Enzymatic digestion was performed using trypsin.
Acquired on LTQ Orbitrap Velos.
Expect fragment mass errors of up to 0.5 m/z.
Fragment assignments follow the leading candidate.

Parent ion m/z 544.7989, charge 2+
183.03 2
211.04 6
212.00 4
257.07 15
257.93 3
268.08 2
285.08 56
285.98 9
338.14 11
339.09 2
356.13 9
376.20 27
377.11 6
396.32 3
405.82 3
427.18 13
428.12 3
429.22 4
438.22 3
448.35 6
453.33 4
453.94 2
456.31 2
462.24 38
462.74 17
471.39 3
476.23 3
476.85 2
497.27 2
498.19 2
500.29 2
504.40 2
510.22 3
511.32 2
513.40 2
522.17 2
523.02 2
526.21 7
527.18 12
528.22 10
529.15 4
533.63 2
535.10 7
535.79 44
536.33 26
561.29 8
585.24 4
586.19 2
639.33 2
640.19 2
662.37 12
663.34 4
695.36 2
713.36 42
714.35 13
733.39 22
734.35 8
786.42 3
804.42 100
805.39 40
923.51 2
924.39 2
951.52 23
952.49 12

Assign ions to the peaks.
257.07 = a2+, 285.08 = b2+, 338.14 = b3-H2O+, 356.13 = b3+, 376.20 = y3+, 377.11 = y3+ iso1, 427.18 = b4+, 428.12 = b4+ iso1, 462.24 = b9++, 476.23 = y9++, 510.22 = b5-H2O+, 535.79 = precursor-H2O++, 561.29 = y5+, 585.24 = b6+, 586.19 = b6+ iso1, 662.37 = y6+, 663.34 = y6+ iso1, 695.36 = b7-H2O+, 713.36 = b7+, 714.35 = b7+ iso1, 733.39 = y7+, 734.35 = y7+ iso1, 786.42 = y8-H2O+, 804.42 = y8+, 805.39 = y8+ iso1, 923.51 = b9+, 951.52 = y9+, 952.49 = y9+ iso1

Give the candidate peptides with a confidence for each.
HFAATGKPLF, probability 0.99

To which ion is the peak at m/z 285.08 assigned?
The peak at m/z 285.08 comes from b2+, that is, the first 2 residues (HF), charge 1+.

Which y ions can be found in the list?
y3, y5, y6, y7, y8 and y9.

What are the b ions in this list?
b2, b3, b4, b6, b7 and b9.

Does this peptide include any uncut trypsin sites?
No missed cleavages.